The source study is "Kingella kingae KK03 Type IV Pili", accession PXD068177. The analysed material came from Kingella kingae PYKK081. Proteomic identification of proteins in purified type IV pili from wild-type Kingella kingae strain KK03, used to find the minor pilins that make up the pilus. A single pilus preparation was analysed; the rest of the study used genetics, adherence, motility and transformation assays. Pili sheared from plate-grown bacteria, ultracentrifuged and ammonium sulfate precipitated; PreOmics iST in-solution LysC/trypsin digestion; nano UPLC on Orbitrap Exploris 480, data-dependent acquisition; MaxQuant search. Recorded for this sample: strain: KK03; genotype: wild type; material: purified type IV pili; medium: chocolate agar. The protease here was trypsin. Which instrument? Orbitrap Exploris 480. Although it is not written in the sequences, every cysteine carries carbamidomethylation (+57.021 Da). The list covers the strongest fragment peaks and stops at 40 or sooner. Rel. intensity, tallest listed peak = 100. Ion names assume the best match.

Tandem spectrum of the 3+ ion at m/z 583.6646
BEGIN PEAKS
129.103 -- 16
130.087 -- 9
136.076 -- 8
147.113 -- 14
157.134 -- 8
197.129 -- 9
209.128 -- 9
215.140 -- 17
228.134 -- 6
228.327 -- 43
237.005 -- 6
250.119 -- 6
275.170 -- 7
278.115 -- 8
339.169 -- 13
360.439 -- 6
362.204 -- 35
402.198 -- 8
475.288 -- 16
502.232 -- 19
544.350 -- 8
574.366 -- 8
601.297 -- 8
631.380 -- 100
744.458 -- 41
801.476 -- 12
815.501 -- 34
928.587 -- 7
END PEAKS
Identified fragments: 147.113 y1 +K, 275.170 y2 +Q, 362.204 y3 +S, 475.288 y4 +L, 631.380 y6 +GV, 744.458 y7 +L, 815.501 y8 +A, 928.587 y9 +L, 129.103 y1-H2O, 130.087 y1-NH3, 801.476 y15-H2O^2, 339.169 b3-H2O, 502.232 b4-H2O, 601.297 b5-H2O, 215.140 a2, 228.134 int(LN), 250.119 int(NY-CO), 278.115 int(NY), 136.076 immonium Y
Suggested sequence: ELNYVTTLALGVLSQK [firm]
Calculated mass: 1747.9720 Da; From protein: Uncharacterized enzyme of heme biosynthesis (NCTC10529_01803, A0AAX2J6W0); Location: 328-343; Protein's organism: Kingella kingae; Neutral mass: 1747.972 Da